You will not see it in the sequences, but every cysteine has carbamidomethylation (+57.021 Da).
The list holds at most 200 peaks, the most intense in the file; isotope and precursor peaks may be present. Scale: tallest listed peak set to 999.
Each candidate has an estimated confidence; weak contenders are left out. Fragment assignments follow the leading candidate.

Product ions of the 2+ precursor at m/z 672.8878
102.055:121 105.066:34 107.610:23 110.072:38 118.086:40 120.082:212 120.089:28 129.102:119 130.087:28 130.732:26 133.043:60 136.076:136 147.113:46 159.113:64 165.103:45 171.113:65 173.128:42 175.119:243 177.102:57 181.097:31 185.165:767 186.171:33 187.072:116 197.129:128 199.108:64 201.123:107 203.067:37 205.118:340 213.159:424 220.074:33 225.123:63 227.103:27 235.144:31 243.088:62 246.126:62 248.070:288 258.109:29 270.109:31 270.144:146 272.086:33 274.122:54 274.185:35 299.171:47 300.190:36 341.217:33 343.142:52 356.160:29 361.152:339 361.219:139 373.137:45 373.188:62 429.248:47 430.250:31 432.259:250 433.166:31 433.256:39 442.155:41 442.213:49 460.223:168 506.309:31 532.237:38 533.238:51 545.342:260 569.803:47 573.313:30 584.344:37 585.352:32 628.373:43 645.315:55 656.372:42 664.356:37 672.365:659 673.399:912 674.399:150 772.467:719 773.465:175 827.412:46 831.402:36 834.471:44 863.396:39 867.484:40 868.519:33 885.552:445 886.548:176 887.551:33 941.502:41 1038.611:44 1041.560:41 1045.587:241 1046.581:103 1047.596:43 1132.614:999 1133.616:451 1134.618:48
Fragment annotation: 133.043 Imm-C(cam) | 173.128 int. LS-CO | 175.119 y1+ | 185.165 a2+ | 201.123 int. LS | 213.159 b2+ | 220.074 int. SC-CO | 246.126 int. CL-CO | 248.070 int. SC | 274.122 int. CL | 274.185 y2+ | 300.190 b3+ | 341.217 int. LVQ | 343.142 int. LSC-H2O | 361.152 int. LSC | 361.219 y3+ | 373.188 int. CLV | 432.259 y4+ | 442.213 b4-H2O+ | 460.223 b4+ | 545.342 y5+ | 573.313 b5+ | 656.372 y6-NH3+ | 772.467 y7+ | 773.465 y7+ isotope | 868.519 y8-NH3+ | 885.552 y8+ | 886.548 y8+ isotope | 887.551 y8+ 2nd isotope | 1045.587 y9+ | 1132.614 y10+ | 1133.616 y10+ isotope | 1134.618 y10+ 2nd isotope
Interpretation: VLSCLVQIASVR (near certain, 99%)
Modified residues: only the fixed ones; Monoisotopic mass: 1343.7595 Da; Matched intensity: 57%; Source protein: Exportin-7 (XPO7, Q9UIA9); Protein positions: 280-291; Taxon: Homo sapiens; Precursor neutral mass: 1343.761 Da; Order not shown by the fragments: V1-L2, V6-Q7

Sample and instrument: Taxon: Homo sapiens. Experimental condition: run type: fraction series; strain: Hep3B; material: cells; health: hepatocellular carcinoma; method: Q Exactive, data-dependent LC-MS/MS; fraction: fraction 22. The experiment used HCD for fragmentation.